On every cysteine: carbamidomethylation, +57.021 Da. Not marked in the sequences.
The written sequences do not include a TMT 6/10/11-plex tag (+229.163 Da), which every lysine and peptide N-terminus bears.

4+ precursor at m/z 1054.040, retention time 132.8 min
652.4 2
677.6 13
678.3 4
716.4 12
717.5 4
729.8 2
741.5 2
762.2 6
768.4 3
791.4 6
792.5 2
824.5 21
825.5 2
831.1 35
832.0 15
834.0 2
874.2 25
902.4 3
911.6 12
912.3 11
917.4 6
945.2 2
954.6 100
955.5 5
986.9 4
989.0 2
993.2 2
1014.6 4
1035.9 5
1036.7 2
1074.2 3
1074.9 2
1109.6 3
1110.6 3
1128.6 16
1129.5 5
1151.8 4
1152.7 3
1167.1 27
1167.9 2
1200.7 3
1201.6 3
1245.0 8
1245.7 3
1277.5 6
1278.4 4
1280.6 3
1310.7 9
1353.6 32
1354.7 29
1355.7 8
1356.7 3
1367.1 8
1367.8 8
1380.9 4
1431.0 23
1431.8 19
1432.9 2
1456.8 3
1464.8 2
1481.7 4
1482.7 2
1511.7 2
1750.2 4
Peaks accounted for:
y4	716.4
y7	1109.6
y9	1353.6
y9 2+	677.6
y10	1481.7
y10 2+	741.5
b12 2+	831.1
b19 2+	1151.8
b22 3+	874.2
b23 2+	1367.1
b23 3+	911.6
b24 2+	1431.0
b24 3+	954.6
b28 3+	1128.6
b8-NH3	1245.7
y4 M+1	717.5
y9 M+1	1354.7
y10 M+1	1482.7
Proposed sequence: RYCVRPNSGIIDPGSTVTVSVMLQPFDYDPNEK
Match probability: 0.90
Elemental formula: C180[13C]8H296N46[15N]2O57S2 | Calculated mass: 4212.1389 Da | Backbone bonds with an ion: 8 of 32 | Observed mass: 4212.131 Da

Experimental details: Sampled organism(s): Homo sapiens. The protease used was trypsin. Setup: Orbitrap Fusion Lumos, CID. MS2 resolution: low (0.5 m/z tolerance).